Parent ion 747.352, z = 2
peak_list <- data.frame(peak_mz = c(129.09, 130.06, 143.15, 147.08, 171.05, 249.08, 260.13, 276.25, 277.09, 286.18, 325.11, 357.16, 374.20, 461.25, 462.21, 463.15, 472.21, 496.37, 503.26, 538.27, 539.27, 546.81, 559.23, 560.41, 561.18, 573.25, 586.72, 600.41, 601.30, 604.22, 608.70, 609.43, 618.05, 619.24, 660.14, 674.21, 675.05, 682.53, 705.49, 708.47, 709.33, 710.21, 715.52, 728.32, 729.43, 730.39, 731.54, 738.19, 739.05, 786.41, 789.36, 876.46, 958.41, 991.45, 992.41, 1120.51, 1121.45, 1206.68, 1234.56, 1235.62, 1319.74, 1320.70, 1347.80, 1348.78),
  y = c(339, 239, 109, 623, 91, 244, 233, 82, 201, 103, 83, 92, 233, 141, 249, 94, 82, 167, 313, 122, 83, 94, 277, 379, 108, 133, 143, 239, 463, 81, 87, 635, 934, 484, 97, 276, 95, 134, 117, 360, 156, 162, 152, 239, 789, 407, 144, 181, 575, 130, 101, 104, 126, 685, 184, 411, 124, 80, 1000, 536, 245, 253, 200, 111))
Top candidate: FENARGNSDENIK
Confidence: 99%
Modified residues: none
Chemical formula: C61H96N20O24
Calculated mass: 1492.6906 Da
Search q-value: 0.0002
Neutral mass: 1492.689 Da
Fragment matches: 129.09 y_1-H2O | 147.08 y_1 | 249.08 a_2 | 260.13 y_2 | 277.09 b_2 | 357.16 y_3-NH3 | 374.20 y_3 | 462.21 b_4 | 463.15 b_4 M+1 | 496.37 b_9^2 | 503.26 y_4 | 601.30 b_5-NH3 or y_5-NH3 | 609.43 y_11^2 | 738.19 prec-H2O^2 | 789.36 b_7 | 876.46 y_8 or b_8 | 991.45 b_9 | 992.41 b_9 M+1 | 1120.51 b_10 | 1121.45 b_10 M+1 | 1234.56 b_11 | 1235.62 b_11 M+1

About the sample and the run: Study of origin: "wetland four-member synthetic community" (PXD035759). Conditions of this sample: organism: Ruminiclostridium cellulolyticum + Desulfovibrio vulgaris + Methanospirillum hungatei + Methanosaeta concilii; strain: H10 + Hildenborough + JF-1 + GP6; material: cells (quad-culture cell pellet); medium: modified VM medium with 10 g/L cellulose. Digest: trypsin. The peptide ions were fragmented by HCD; the mass spectrometer was LTQ Orbitrap Elite. The fragment scans are low resolution (about ±0.5 m/z).